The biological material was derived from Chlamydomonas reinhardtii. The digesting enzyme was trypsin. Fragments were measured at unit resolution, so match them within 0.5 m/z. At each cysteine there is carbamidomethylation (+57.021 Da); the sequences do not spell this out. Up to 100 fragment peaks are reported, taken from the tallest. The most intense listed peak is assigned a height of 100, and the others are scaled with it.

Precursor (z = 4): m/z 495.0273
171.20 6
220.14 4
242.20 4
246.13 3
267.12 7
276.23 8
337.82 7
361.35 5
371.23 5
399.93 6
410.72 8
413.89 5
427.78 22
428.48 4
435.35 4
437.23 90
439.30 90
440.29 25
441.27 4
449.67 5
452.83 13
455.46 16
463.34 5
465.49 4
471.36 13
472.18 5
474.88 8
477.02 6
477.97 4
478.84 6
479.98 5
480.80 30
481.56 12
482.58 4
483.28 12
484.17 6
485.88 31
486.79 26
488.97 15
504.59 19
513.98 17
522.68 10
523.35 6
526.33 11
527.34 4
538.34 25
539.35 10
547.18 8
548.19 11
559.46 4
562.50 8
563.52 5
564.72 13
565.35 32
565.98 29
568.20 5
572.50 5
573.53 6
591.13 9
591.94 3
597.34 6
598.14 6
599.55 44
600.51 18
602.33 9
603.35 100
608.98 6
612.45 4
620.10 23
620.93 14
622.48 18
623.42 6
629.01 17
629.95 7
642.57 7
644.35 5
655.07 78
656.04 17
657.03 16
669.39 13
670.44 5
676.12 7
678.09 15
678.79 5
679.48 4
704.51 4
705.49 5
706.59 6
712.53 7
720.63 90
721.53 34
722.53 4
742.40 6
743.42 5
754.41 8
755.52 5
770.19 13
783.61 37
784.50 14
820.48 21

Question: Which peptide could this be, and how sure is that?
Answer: {"GLIKPIVQHHGQMVYTR": "99%"}

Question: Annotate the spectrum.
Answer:
276.23  y2
439.30  y3
538.34  y4
669.39  y5
427.78  y7²⁺
564.72  y9²⁺
629.01  y10²⁺
452.83  y11³⁺
783.61  y13²⁺
603.35  y15³⁺
171.20  b2
622.48  b6
591.13  b11²⁺
655.07  b12²⁺
437.23  b12³⁺
720.63  b13²⁺
480.80  b13³⁺
770.19  b14²⁺
440.29  y3+i
539.35  y4+i
623.42  b6+i
670.44  y5+i

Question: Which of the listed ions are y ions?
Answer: y2, y3, y4, y5, y7, y9, y10, y11, y13 and y15.

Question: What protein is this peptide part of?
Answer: 40S ribosomal protein S25 (CHLRE_08g382500v5, A8IZ36), residues 87 to 103.

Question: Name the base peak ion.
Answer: m/z 603.35 is identified as y15³⁺, representing the last 15 residues (IKPIVQHHGQMVYTR), charge 3+.

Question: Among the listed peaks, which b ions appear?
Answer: b2, b6, b11, b12, b13 and b14.